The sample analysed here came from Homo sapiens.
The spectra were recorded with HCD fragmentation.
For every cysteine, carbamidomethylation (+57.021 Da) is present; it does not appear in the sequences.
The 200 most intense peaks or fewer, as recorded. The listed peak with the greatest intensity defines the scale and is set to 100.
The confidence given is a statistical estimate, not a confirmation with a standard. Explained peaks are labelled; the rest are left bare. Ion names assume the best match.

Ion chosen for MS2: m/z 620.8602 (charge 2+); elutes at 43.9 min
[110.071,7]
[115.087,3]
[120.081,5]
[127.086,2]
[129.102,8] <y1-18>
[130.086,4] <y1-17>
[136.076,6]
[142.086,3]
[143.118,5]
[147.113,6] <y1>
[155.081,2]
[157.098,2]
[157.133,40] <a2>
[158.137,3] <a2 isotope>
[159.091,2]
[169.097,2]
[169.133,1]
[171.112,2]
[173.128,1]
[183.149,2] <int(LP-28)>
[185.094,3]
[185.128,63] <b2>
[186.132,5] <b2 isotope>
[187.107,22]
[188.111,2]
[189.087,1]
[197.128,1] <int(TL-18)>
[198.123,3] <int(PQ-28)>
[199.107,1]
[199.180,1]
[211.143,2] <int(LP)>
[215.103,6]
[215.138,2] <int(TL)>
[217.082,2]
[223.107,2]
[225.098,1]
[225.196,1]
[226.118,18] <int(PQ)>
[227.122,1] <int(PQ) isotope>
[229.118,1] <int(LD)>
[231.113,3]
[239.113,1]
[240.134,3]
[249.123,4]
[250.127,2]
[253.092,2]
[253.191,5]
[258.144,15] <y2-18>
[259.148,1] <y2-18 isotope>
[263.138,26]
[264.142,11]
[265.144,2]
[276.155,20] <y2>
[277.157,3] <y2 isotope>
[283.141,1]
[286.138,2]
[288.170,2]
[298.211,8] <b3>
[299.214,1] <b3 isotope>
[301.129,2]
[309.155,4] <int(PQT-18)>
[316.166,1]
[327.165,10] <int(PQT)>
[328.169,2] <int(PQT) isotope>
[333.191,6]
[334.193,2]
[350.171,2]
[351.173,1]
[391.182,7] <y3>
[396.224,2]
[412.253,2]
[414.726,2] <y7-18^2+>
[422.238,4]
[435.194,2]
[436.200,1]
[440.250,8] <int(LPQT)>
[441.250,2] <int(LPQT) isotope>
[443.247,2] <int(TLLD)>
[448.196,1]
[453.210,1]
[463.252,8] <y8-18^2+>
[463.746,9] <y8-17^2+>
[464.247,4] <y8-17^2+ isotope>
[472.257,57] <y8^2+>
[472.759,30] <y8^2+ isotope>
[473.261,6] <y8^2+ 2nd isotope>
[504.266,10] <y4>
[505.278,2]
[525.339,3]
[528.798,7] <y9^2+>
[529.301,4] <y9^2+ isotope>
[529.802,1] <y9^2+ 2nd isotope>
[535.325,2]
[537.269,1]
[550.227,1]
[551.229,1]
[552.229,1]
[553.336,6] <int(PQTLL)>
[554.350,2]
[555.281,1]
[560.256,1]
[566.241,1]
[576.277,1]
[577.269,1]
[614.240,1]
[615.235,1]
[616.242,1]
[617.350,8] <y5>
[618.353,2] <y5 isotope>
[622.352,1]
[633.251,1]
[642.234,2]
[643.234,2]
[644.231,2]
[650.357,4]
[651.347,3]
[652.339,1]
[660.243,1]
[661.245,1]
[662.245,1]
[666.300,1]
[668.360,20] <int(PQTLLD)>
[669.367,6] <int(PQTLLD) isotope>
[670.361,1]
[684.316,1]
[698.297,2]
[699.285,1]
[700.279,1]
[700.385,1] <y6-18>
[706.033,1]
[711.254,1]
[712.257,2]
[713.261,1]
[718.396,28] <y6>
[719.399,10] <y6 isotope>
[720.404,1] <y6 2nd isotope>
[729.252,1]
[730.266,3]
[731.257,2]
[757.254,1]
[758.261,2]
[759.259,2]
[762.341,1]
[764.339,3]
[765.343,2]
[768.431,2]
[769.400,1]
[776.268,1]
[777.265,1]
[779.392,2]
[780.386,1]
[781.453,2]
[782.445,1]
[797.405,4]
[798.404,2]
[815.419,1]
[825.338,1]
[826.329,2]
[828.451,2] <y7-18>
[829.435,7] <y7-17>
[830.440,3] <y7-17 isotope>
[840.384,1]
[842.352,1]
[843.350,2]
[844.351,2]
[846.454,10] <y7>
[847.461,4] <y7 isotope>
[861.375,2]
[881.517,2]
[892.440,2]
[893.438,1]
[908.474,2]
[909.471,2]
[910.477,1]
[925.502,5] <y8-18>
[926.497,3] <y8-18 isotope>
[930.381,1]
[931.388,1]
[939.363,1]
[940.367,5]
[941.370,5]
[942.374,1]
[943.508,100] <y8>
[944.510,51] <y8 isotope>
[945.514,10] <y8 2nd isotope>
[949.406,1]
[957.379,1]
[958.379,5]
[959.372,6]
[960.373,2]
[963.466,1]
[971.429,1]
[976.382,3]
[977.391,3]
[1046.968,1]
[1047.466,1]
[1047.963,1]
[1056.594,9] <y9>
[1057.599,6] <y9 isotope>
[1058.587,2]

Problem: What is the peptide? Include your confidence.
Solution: ALLPQTLLDQ(deam)K, 99%